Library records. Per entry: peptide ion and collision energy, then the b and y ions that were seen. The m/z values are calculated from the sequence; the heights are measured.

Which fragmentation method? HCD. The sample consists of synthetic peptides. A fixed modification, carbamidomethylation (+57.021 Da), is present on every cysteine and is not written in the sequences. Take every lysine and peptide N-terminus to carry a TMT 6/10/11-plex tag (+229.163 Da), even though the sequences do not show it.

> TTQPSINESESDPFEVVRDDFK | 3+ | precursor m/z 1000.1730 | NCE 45
[331.2179,0.86] <b1>
[376.2757,0.46] <y1>
[432.2656,0.77] <b2>
[523.3442,0.75] <y2>
[554.3217,0.08] <y7++>
[560.3242,1.00] <b3>
[638.3711,0.25] <y3>
[657.3769,0.05] <b4>
[692.3771,0.03] <y9++>
[740.9035,0.49] <y10++>
[744.4089,0.40] <b5>
[753.3980,0.22] <y4>
[857.4930,0.13] <b6>
[909.4991,0.03] <y5>
[971.5359,0.10] <b7>
[1008.5676,0.05] <y6>
[1100.5785,0.04] <b8>
[1107.6360,0.07] <y7>
[1123.5605,0.46] <b18++>
[1236.6786,0.04] <y8>
[1480.7998,0.42] <y10>

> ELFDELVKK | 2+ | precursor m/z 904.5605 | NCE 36
[359.2128,0.70] <b1>
[376.2757,0.47] <y1>
[472.2969,0.45] <b2>
[537.8680,0.58] <y5++>
[619.3653,0.33] <b3>
[716.9262,0.24] <b8++>
[725.4577,0.30] <y8++>
[733.5336,0.53] <y2>
[734.3922,1.00] <b4>
[832.6021,0.28] <y3>
[863.4348,0.37] <b5>
[945.6861,0.30] <y4>
[976.5189,0.35] <b6>
[1074.7288,0.57] <y5>
[1075.5873,0.24] <b7>
[1189.7556,0.28] <y6>
[1336.8241,0.40] <y7>
[1432.8452,0.26] <b8>
[1449.9081,0.27] <y8>

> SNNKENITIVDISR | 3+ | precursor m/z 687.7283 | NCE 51
[175.1190,1.00] <y1>
[262.1510,0.20] <y2>
[317.2022,0.20] <b1>
[375.2350,0.77] <y3>
[431.2452,0.20] <b2>
[451.7766,0.12] <b4++>
[490.2620,0.07] <y4>
[516.2979,0.18] <b5++>
[545.2881,0.21] <b3>
[573.3194,0.35] <b6++>
[589.3304,0.06] <y5>
[629.8615,0.04] <b7++>
[680.3853,0.03] <b8++>
[702.4145,0.04] <y6>
[803.4622,0.05] <y7>
[1030.5891,0.02] <y9>
[1031.5886,0.02] <b5>
[1159.6317,0.02] <y10>

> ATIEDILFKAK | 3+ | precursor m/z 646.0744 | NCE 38
[301.2073,0.38] <b1>
[376.2757,0.37] <y1>
[402.2550,0.27] <b2>
[402.7890,0.18] <y3++>
[447.3128,0.50] <y2>
[476.3232,0.35] <y4++>
[515.3391,0.19] <b3>
[532.8652,0.31] <y5++>
[589.4073,0.96] <y6++>
[644.3817,0.24] <b4>
[646.9208,0.18] <y7++>
[711.4421,0.17] <y8++>
[745.4551,0.30] <b9++>
[759.4086,1.00] <b5>
[767.9841,0.16] <y9++>
[780.9737,0.16] <b10++>
[804.5707,0.16] <y3>
[818.5079,0.36] <y10++>
[872.4927,0.27] <b6>
[951.6392,0.24] <y4>
[985.5767,0.19] <b7>
[1064.7233,0.11] <y5>
[1132.6451,0.07] <b8>
[1177.8073,0.03] <y6>
[1292.8342,0.03] <y7>
[1421.8768,0.03] <y8>